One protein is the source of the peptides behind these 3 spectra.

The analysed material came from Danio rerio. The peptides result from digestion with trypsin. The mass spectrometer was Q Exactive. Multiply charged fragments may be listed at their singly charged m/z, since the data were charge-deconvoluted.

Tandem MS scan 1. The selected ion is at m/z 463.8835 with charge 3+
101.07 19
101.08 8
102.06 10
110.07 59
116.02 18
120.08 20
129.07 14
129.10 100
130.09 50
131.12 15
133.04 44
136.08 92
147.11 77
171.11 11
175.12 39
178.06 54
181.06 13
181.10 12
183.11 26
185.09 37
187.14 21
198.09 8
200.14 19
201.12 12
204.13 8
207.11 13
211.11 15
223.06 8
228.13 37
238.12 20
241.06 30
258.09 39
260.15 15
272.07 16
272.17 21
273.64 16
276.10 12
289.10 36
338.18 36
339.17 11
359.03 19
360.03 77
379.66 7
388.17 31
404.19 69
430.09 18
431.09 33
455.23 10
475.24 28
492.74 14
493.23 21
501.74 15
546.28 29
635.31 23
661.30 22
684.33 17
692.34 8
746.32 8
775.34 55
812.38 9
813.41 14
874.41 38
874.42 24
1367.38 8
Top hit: C(cam)QVQVNDAHYR (0.99)
Annotation: imm. Q at 101.07, imm. H at 110.07, a1+ at 133.04, imm. Y at 136.08, y1+ at 175.12, y3++ at 238.12, b2-NH3+ at 272.07, y4++ at 273.64, b2+ at 289.10, y2+ at 338.18, y6-NH3++ at 379.66, y3+ at 475.24, y8-H2O++ at 492.74, y8-NH3++ at 493.23, y8++ at 501.74, y4+ at 546.28, y5+ at 661.30, y6+ at 775.34, y7+ at 874.42

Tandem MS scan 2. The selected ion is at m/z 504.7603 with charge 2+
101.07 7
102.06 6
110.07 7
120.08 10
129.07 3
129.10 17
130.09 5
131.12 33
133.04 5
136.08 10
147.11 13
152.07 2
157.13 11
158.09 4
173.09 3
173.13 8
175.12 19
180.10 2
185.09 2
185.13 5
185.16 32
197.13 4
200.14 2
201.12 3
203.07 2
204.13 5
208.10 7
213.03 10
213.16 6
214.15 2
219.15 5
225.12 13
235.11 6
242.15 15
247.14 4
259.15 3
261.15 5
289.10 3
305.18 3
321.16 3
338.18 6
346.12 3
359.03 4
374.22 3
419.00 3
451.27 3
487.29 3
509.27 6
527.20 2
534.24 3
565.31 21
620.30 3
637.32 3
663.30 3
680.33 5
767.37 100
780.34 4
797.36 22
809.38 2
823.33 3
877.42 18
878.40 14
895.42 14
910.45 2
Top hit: LQSDNLYR (0.99)
Annotation: imm. Q at 101.07, imm. Y at 136.08, y1-NH3+ at 158.09, y1+ at 175.12, int. SD at 203.07, a2+ at 214.15, b2-NH3+ at 225.12, b2+ at 242.15, y2-NH3+ at 321.16, y2+ at 338.18, y3+ at 451.27, y4+ at 565.31, y5-NH3+ at 663.30, y5+ at 680.33, y6+ at 767.37, y7-H2O+ at 877.42, y7-NH3+ at 878.40, y7+ at 895.42

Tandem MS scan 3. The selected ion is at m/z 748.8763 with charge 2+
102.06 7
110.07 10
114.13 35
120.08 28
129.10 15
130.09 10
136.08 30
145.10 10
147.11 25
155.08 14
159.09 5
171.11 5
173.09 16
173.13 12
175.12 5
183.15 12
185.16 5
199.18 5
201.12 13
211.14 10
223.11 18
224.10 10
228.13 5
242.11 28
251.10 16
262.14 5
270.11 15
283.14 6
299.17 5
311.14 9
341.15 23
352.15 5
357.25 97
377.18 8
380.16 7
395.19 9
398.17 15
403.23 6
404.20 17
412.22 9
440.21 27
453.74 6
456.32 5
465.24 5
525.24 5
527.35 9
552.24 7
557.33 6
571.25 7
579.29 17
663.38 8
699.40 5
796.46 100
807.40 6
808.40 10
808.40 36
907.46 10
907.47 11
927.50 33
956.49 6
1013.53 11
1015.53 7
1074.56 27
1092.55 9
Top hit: ATSYFMPGDAVPIK (0.99)
Annotation: imm. F at 120.08, y1-H2O+ at 129.10, y1-NH3+ at 130.09, imm. Y at 136.08, a2+ at 145.10, y1+ at 147.11, b2-H2O+ at 155.08, int. AV at 171.11, b2+ at 173.09, int. PI-CO at 183.15, int. PI at 211.14, int. SY-CO at 223.11, b3-H2O+ at 242.11, int. SY at 251.10, int. PGD at 270.11, int. YF-CO at 283.14, int. YF at 311.14, int. PGDA at 341.15, int. TSY at 352.15, y3+ at 357.25, int. SYF-H2O at 380.16, int. SYF at 398.17, int. PGDAV at 440.21, y4+ at 456.32, y5+ at 527.35, b5-H2O+ at 552.24, y7+ at 699.40, y8+ at 796.46, y9+ at 927.50, y10+ at 1074.56

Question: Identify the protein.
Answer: Nebulin isoform X1 (neb, A0AC58GGB3).